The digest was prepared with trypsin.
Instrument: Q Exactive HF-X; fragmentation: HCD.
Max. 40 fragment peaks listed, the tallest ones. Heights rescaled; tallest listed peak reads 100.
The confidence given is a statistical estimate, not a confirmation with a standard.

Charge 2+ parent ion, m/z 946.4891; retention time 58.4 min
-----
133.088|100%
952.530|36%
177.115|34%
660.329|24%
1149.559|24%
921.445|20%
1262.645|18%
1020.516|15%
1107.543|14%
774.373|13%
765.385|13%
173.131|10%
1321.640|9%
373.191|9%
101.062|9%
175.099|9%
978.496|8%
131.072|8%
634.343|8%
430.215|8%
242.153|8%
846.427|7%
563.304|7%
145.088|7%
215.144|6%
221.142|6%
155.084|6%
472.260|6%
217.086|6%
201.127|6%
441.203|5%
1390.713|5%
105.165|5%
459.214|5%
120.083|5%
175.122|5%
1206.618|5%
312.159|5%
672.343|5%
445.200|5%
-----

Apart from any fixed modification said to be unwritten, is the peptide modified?
No modification to report.

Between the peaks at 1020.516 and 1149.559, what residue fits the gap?
Observed 129.043, residue mass 129.043, matched to glutamate (E).

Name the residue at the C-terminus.
Residue: lysine (K).

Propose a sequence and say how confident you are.
TVGPFQLEVFNPTDEAK, high

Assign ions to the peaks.
120.08 F immonium; 173.13 a(2); 201.13 b(2); 373.19 PFQ internal; 430.22 GPFQ internal; 445.20 y(4)-NH3; 660.33 y(6); 774.37 y(7); 846.43 y(15)^2; 921.45 y(8); 1020.52 y(9); 1149.56 y(10); 1262.65 y(11); 1390.71 y(12)
Probable second peptide in the scan: EISELDVENVMAAAM[Oxidation]VR (2+), giving 175.12 y(1); 459.21 b(4); 563.30 y(5); 634.34 y(6); 765.39 y(7); 978.50 y(9); 1107.54 y(10); 1206.62 y(11); 1321.64 y(12)